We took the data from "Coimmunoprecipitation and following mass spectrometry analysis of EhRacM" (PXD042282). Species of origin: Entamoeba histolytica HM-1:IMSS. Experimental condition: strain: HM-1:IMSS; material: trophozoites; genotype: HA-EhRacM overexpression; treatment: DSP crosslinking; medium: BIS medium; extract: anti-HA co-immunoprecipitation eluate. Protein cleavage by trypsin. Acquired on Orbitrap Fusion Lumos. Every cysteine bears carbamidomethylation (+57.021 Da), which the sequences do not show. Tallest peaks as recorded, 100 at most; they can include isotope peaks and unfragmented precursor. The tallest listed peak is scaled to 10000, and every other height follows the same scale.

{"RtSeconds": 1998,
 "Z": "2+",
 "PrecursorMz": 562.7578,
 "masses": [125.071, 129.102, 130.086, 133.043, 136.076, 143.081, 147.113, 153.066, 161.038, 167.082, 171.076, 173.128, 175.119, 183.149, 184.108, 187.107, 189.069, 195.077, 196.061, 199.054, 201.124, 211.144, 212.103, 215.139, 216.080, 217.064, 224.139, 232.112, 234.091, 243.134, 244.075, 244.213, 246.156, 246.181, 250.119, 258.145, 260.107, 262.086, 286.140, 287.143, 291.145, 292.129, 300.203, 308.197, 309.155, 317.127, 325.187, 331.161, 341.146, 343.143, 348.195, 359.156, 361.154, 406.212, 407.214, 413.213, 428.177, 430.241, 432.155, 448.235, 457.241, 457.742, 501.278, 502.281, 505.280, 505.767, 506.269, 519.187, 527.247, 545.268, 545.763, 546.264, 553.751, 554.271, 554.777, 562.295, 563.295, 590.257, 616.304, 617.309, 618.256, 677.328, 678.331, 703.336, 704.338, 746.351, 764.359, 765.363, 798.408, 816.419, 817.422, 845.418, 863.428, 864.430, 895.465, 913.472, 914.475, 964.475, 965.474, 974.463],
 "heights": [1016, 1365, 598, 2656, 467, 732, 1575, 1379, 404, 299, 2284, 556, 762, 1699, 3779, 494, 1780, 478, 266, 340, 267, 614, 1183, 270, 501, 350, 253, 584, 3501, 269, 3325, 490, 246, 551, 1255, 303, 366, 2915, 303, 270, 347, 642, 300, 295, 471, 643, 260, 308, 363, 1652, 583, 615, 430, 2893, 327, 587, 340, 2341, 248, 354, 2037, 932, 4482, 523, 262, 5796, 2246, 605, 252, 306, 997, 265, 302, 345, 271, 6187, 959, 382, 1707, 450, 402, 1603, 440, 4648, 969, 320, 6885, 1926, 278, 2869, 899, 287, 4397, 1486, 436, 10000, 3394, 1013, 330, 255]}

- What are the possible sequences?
  CTVSDGVCVK
Match probability: 0.99

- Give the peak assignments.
  y1 = 147.11, y2 = 246.18, y3 = 406.21, y4 = 505.28, y6 = 677.33, y7 = 764.36, y8 = 863.43, y9 = 964.48, b2 = 262.09, b3 = 361.15, y1-H2O = 129.10, y1-NH3 = 130.09, y7-H2O = 746.35, y8-H2O = 845.42, b2-H2O = 244.08, b3-H2O = 343.14, a1 = 133.04, a2 = 234.09, p-H2O^2 = 553.75, GVC internal = 317.13, VSDG internal = 359.16, DGVC internal = 432.16, y3+i = 407.21, y6+i = 678.33, y7+i = 765.36, y8+i = 864.43, y9+i = 965.47
Further peaks fit a co-eluting peptide: NPPLSDAPGTR (2+), giving y1 = 175.12, b2 = 212.10, b3 = 309.16, y4 = 430.24, y5 = 501.28, y6 = 616.30, y7 = 703.34, y8 = 816.42, y9 = 913.47